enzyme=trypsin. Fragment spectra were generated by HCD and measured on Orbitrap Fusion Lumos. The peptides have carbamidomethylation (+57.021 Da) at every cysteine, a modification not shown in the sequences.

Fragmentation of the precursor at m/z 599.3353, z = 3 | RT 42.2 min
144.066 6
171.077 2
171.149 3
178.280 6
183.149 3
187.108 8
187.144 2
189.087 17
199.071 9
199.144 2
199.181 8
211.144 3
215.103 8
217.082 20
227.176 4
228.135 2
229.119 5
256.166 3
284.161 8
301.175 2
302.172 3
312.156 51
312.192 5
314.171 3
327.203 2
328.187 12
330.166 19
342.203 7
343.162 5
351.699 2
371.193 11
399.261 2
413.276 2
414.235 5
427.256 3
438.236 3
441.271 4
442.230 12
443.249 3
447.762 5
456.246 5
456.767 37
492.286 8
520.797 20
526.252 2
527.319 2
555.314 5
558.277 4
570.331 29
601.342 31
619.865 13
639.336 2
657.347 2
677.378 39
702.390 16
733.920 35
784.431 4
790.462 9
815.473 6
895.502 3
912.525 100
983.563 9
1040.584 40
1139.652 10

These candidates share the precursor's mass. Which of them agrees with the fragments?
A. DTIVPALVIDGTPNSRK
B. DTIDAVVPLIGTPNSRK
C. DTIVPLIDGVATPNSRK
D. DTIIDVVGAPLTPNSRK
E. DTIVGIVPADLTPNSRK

Answer: D (DTIIDVVGAPLTPNSRK). The number of matched b and y ions is 8 for A, 8 for B, 8 for C, 22 for D and 9 for E.

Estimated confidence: 0.99
Labelled peaks:
- VV-CO internal, 171.149
- PL-CO internal, 183.149
- DV-CO internal, 187.108
- a2, 189.087
- b2-H2O, 199.071
- VV internal, 199.144
- II-CO internal, 199.181
- PL internal, 211.144
- DV internal, 215.103
- b2, 217.082
- II internal, 227.176
- VGA internal, 228.135
- ID internal, 229.119
- VVG internal, 256.166
- y5^2, 301.175
- a3, 302.172
- b3-H2O, 312.156
- PLT internal, 312.192
- DVV internal, 314.171
- VVGA internal, 327.203
- IDV internal, 328.187
- b3, 330.166
- IID internal, 342.203
- y6^2, 351.699
- DVVG internal, 371.193
- IDVV internal, 427.256
- IIDV internal, 441.271
- b4, 443.249
- y8-H2O^2, 447.762
- y8^2, 456.767
- y9^2, 492.286
- y10^2, 520.797
- b5, 558.277
- y11^2, 570.331
- y5, 601.342
- y12^2, 619.865
- b6-H2O, 639.336
- b6, 657.347
- y13^2, 677.378
- y6, 702.390
- y14^2, 733.920
- y15^2, 790.462
- y7, 815.473
- y8-NH3, 895.502
- y8, 912.525
- y9, 983.563
- y10, 1040.584
- y11, 1139.652